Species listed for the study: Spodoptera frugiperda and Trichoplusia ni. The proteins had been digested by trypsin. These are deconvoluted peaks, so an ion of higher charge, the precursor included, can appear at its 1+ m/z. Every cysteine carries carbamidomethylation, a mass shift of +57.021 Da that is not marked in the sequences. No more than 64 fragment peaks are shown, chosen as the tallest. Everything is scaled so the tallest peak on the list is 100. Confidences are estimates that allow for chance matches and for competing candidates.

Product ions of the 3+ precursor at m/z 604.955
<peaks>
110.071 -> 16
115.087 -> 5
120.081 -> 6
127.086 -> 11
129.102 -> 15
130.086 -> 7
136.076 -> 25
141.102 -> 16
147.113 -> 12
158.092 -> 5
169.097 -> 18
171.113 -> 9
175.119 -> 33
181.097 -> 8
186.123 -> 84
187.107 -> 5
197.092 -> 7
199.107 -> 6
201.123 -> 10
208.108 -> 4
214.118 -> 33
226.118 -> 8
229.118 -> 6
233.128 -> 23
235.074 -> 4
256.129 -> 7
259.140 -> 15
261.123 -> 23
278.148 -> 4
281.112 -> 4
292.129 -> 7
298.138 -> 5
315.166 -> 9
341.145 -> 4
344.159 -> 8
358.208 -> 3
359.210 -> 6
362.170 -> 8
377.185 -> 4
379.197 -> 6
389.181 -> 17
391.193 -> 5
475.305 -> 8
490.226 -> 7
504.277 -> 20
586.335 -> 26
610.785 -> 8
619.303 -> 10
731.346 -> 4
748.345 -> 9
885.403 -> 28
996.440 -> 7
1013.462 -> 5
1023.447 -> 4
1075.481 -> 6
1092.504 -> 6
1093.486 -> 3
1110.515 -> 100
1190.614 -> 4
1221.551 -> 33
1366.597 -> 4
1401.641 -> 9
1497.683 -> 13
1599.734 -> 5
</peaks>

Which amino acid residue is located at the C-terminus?
R (arginine).

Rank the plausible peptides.
- NVTPYQPQHEDLSER (99%)

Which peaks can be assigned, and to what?
| m/z | ion |
|---|---|
| 1110.515 | y9 |
| 186.123 | a2 |
| 1221.551 | y10-NH3 |
| 175.119 | y1 |
| 214.118 | b2 |
| 885.403 | y7 |
| 136.076 | Imm-Y |
| 233.128 | internal PY-CO |
| 261.123 | internal PY |
| 504.277 | y4 |
| 389.181 | internal PYQ |
| 110.071 | Imm-H |
| 619.303 | y5 |
| 201.123 | internal VT |
| 315.166 | b3 |
| 171.113 | internal TP-CO |
| 1401.641 | y11 |
| 748.345 | y6 |
| 362.170 | internal TPY |
| 181.097 | internal TP-H2O |
| 344.159 | internal TPY-H2O |
| 226.118 | internal QP |
| 610.785 | y10-H2O++ |
| 292.129 | internal YQ |
| 490.226 | internal TPYQ |
| 996.440 | y8-NH3 |
| 197.092 | b2-NH3 |
| 199.107 | internal TP |
| 229.118 | internal DL |
| 1092.504 | y9-H2O |
| 158.092 | y1-NH3 |
| 391.193 | y3 |
| 298.138 | b3-NH3 |
| 1599.734 | y13 |
| 1013.462 | y8 |
| 1093.486 | y9-NH3 |

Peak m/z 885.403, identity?
It is y7 at m/z 885.403: the last 7 residues (HEDLSER), charge 1+.

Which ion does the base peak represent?
m/z: 1110.515 | Ion: y9 | Description: the last 9 residues (PQHEDLSER), charge 1+

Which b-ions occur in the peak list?
b2 and b3.

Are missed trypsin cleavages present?
None.